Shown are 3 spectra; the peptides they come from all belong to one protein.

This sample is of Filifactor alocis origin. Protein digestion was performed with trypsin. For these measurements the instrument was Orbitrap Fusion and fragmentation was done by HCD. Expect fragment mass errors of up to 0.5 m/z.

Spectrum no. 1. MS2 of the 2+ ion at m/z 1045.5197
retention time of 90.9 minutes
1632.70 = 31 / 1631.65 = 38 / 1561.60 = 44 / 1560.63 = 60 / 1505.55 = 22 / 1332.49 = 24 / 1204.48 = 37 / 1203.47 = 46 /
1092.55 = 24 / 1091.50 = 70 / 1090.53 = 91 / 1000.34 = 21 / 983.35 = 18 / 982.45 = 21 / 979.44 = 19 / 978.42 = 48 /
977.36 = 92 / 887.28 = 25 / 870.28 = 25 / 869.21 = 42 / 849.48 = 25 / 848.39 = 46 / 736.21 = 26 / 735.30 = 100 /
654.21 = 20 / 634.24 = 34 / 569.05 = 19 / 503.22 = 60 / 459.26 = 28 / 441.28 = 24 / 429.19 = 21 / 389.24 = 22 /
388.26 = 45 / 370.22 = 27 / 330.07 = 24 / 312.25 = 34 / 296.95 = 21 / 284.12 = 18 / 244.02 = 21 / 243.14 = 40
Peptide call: ESLEAGGNEIIELTMDQLK
Posterior probability: 0.99
Explained peaks:
1632.70 = 31 <y15 13C> / 1631.65 = 38 <y15> / 1561.60 = 44 <y14 13C> / 1560.63 = 60 <y14> / 1505.55 = 22 <?> / 1332.49 = 24 <y11> / 1204.48 = 37 <y10 13C> / 1203.47 = 46 <y10> /
1092.55 = 24 <?> / 1091.50 = 70 <y9 13C> / 1090.53 = 91 <y9> / 1000.34 = 21 <b10> / 983.35 = 18 <?> / 982.45 = 21 <b10-H2O> / 979.44 = 19 <?> / 978.42 = 48 <y8 13C> /
977.36 = 92 <y8> / 887.28 = 25 <b9> / 870.28 = 25 <?> / 869.21 = 42 <b9-H2O> / 849.48 = 25 <y7 13C> / 848.39 = 46 <y7> / 736.21 = 26 <y6 13C> / 735.30 = 100 <y6> /
654.21 = 20 <?> / 634.24 = 34 <y5> / 569.05 = 19 <b6-H2O> / 503.22 = 60 <y4> / 459.26 = 28 <b4> / 441.28 = 24 <?> / 429.19 = 21 <?> / 389.24 = 22 <?> /
388.26 = 45 <y3> / 370.22 = 27 <y3-H2O> / 330.07 = 24 <b3> / 312.25 = 34 <?> / 296.95 = 21 <?> / 284.12 = 18 <?> / 244.02 = 21 <?> / 243.14 = 40 <y2-NH3>

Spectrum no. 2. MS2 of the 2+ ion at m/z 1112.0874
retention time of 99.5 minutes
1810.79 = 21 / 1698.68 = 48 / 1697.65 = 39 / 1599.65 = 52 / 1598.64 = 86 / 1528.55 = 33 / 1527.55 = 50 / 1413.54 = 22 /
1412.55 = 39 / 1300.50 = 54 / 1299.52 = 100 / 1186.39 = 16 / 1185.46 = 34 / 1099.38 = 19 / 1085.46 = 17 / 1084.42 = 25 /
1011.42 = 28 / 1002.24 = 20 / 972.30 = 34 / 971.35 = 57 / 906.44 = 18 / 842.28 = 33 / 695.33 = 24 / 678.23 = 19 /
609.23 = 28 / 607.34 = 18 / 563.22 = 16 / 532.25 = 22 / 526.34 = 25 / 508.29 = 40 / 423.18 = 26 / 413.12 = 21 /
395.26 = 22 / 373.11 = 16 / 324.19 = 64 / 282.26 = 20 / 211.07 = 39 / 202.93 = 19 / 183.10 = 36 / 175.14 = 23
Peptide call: TTPILVADINTIEFYGGGSVR
Posterior probability: 0.99
Explained peaks:
1810.79 = 21 <y17> / 1698.68 = 48 <y16 13C> / 1697.65 = 39 <y16> / 1599.65 = 52 <y15 13C> / 1598.64 = 86 <y15> / 1528.55 = 33 <y14 13C> / 1527.55 = 50 <y14> / 1413.54 = 22 <y13 13C> /
1412.55 = 39 <y13> / 1300.50 = 54 <y12 13C> / 1299.52 = 100 <y12> / 1186.39 = 16 <y11 13C> / 1185.46 = 34 <y11> / 1099.38 = 19 <?> / 1085.46 = 17 <y10 13C> / 1084.42 = 25 <y10> /
1011.42 = 28 <y19(2+)> / 1002.24 = 20 <?> / 972.30 = 34 <y9 13C> / 971.35 = 57 <y9> / 906.44 = 18 <b9-H2O> / 842.28 = 33 <y8> / 695.33 = 24 <y7> / 678.23 = 19 <y7-NH3 or b7-H2O> /
609.23 = 28 <?> / 607.34 = 18 <b6-H2O> / 563.22 = 16 <?> / 532.25 = 22 <y6> / 526.34 = 25 <b5> / 508.29 = 40 <b5-H2O> / 423.18 = 26 <?> / 413.12 = 21 <b4> /
395.26 = 22 <?> / 373.11 = 16 <?> / 324.19 = 64 <?> / 282.26 = 20 <?> / 211.07 = 39 <?> / 202.93 = 19 <b2> / 183.10 = 36 <?> / 175.14 = 23 <y1>

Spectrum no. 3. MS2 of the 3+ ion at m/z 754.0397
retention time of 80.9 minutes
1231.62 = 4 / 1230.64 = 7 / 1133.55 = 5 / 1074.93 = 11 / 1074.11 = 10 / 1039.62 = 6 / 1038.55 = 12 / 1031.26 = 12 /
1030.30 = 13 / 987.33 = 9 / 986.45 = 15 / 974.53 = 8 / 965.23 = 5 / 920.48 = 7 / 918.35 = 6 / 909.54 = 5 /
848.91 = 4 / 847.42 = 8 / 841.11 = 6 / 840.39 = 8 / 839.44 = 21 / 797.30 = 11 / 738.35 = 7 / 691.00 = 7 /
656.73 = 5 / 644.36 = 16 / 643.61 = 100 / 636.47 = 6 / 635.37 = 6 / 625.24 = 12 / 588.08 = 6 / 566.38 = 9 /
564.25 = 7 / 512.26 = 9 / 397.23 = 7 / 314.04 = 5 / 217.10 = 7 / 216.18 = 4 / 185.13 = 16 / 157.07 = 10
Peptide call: IAEESQKDEPFFTIIDYSK
Posterior probability: 0.99
Explained peaks:
1231.62 = 4 <y10 13C> / 1230.64 = 7 <y10> / 1133.55 = 5 <y9> / 1074.93 = 11 <?> / 1074.11 = 10 <y18(2+)> / 1039.62 = 6 <?> / 1038.55 = 12 <y17(2+)> / 1031.26 = 12 <?> /
1030.30 = 13 <b9 or y17-NH3(2+)> / 987.33 = 9 <y8 13C> / 986.45 = 15 <y8> / 974.53 = 8 <?> / 965.23 = 5 <?> / 920.48 = 7 <?> / 918.35 = 6 <?> / 909.54 = 5 <y15(2+)> /
848.91 = 4 <?> / 847.42 = 8 <?> / 841.11 = 6 <?> / 840.39 = 8 <y7 13C> / 839.44 = 21 <y7> / 797.30 = 11 <?> / 738.35 = 7 <y6> / 691.00 = 7 <?> /
656.73 = 5 <?> / 644.36 = 16 <?> / 643.61 = 100 <y16-H2O(3+)> / 636.47 = 6 <?> / 635.37 = 6 <?> / 625.24 = 12 <y5> / 588.08 = 6 <?> / 566.38 = 9 <?> /
564.25 = 7 <b10(2+)> / 512.26 = 9 <y4> / 397.23 = 7 <y3> / 314.04 = 5 <b3> / 217.10 = 7 <y2-NH3> / 216.18 = 4 <y2-H2O> / 185.13 = 16 <b2> / 157.07 = 10 <a2>

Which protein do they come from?
Amidinotransferase family protein (HMPREF0389_00349, D6GRZ3).

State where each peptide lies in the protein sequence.
IAEESQKDEPFFTIIDYSK (114-132), ESLEAGGNEIIELTMDQLK (222-240), TTPILVADINTIEFYGGGSVR (278-298).

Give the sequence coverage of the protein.
The coverage comes to 59 of 305 residues, or 19%.